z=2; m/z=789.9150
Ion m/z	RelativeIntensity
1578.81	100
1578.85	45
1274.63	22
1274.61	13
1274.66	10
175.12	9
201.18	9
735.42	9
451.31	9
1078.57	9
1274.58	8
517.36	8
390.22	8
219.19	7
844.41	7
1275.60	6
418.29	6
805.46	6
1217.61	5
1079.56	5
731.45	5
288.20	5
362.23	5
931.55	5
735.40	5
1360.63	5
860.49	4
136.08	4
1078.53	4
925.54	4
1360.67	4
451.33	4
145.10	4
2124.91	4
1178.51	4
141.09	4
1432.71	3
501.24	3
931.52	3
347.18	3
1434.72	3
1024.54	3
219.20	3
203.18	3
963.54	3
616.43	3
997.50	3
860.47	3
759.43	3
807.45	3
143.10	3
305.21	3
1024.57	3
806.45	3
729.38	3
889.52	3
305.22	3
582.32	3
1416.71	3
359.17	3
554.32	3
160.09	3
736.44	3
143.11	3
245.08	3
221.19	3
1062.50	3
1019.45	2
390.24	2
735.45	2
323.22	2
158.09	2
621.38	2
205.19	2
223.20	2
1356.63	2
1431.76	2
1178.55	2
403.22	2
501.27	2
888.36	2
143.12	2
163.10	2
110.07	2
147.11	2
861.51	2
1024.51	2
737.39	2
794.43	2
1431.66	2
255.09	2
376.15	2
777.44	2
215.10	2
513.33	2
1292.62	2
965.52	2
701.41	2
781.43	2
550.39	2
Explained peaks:
b9-17: 1274.61
y1: 175.12
y6: 735.42
b5: 844.41
y10: 1217.61
y2: 288.20
b1: 362.23
imm Y: 136.08
y8: 997.50
b4: 729.38
b3: 582.32
a3: 554.32
y1-17: 158.09
y5: 621.38
b8: 1178.55
Putative IDs:
1) (+304.21)-GGYFDNYGIIR (0.90)
Formula: C66[13C]7H107N18[15N]O20
Monoisotopic mass: 1577.8145 Da
Intensity explained: 14%
Backbone bonds with an ion: 8 of 10
Neutral mass: 1577.815 Da
Residues the ladder does not order: G2-Y3, Y7-G8

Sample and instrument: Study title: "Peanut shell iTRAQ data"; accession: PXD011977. Sample from Arachis hypogaea. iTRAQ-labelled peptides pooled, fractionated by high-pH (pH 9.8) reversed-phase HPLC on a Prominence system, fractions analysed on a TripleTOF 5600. Recorded for this sample: run type: fraction series; material: shell; extract: high-pH reversed-phase peptide fraction; itraq channels: mixed treatment conditions. Proteins were digested with trypsin. The mass spectrometer was TripleTOF 5600.